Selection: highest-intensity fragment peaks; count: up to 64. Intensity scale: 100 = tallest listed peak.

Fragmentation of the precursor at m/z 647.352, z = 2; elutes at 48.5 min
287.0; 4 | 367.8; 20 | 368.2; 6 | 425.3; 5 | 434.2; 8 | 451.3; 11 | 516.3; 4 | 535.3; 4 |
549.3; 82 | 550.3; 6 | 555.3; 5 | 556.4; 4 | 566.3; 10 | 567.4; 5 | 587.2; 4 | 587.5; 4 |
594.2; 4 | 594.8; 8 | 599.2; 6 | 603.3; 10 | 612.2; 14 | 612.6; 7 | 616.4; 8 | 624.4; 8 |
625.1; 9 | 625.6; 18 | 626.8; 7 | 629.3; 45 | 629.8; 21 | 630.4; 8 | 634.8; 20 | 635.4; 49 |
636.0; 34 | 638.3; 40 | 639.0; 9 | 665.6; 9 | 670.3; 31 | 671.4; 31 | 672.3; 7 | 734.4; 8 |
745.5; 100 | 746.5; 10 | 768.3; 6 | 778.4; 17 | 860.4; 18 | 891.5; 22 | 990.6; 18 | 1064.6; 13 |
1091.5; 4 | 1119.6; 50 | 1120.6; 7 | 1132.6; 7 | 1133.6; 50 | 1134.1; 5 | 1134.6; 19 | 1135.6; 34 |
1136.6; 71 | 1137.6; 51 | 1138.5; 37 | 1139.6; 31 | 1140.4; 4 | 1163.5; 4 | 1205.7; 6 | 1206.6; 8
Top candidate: (tmtpro)-EDTGALVER (confidence 99%)
Theoretical neutral mass: 1292.6897 Da; Share of listed intensity explained: 33%; Backbone bonds with an ion: 6 of 8; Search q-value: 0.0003; From protein: Salicylate hydroxylase (KY5_5906c, A0A291QHG2); Measured neutral mass: 1292.689 Da
Peak labels: 434.2 b1, 516.3 y4, 549.3 b2, 550.3 b2 13C, 638.3 p-H2O^2+, 745.5 y7, 746.5 y7 13C, 778.4 b5, 860.4 y8, 891.5 b6, 990.6 b7, 1091.5 a8, 1119.6 b8, 1120.6 b8 13C

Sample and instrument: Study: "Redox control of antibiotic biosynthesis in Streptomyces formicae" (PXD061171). The biological material was derived from Streptomyces formicae. Conditions of this sample: material: whole-cell biomass; medium: SFM agar; time: 5 days growth. Proteolysis: trypsin. The measurements used Orbitrap Eclipse as the mass spectrometer and CID for fragmentation. Fragment masses are of low resolution, good to about 0.5 m/z.